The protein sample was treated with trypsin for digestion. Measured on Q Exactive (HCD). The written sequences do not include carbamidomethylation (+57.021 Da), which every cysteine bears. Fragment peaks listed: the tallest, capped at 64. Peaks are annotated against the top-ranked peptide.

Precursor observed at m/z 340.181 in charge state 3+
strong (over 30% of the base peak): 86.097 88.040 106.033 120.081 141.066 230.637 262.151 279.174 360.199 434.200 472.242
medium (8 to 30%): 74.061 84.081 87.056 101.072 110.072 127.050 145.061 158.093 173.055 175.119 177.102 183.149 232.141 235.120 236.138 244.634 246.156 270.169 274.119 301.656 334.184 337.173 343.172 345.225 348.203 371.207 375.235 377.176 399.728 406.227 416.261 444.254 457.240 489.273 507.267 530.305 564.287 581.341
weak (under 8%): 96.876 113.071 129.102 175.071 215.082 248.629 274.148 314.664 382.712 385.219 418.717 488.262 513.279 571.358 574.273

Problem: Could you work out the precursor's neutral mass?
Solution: From (m/z − 1.00728) × 3 we get 1017.521 Da.

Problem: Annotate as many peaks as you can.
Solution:
86.097: imm(L/I)
88.040: imm(D)
158.093: y1-17
175.119: y1
262.151: y2
274.148: y5^2+
377.176: y3
385.219: b3
434.200: y4

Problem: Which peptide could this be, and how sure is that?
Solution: LRDSIGDSR
Confidence in the match: almost certain, 99%
Next best: none in contention